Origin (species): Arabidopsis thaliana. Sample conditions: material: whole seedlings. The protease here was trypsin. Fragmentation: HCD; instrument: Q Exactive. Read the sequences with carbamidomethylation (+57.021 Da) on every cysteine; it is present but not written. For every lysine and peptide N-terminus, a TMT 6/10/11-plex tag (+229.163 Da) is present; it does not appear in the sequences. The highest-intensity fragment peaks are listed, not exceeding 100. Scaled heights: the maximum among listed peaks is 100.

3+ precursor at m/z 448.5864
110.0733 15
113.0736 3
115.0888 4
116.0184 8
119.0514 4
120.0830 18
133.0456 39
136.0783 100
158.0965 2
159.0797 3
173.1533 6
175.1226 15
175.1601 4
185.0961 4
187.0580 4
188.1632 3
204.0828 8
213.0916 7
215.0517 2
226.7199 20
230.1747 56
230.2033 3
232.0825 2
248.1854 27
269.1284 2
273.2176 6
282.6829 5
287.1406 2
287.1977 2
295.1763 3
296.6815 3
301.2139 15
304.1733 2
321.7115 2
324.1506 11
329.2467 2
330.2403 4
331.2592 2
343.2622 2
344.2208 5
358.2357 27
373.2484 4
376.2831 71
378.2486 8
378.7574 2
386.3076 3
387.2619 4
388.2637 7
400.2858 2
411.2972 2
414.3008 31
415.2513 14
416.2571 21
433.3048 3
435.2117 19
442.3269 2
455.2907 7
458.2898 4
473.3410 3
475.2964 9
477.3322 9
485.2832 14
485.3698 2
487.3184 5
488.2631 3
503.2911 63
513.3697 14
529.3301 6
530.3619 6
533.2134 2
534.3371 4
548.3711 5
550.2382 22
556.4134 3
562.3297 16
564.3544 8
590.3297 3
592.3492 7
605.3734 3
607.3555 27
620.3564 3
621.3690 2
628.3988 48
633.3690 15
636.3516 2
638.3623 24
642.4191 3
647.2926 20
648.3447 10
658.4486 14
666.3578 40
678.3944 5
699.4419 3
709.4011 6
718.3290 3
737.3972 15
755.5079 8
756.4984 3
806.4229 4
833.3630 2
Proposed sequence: WSYACAK (confidence 0.99)
Theoretical neutral mass: 1342.7109 Da
Share of listed intensity explained: 45%
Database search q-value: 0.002
Neutral mass: 1342.737 Da
Annotated peaks:
y1 376.2831
y3 607.3555
y4 678.3944
b1 416.2571
b2 503.2911
b3 666.3578
b4 737.3972
y3-17 590.3297
b2-18 485.2832
b3-18 648.3447
a1 388.2637
a2 475.2964
a3 638.3623
a4 709.4011
imm(C(cam)) 133.0456
imm(Y) 136.0783
whole tag 230.1747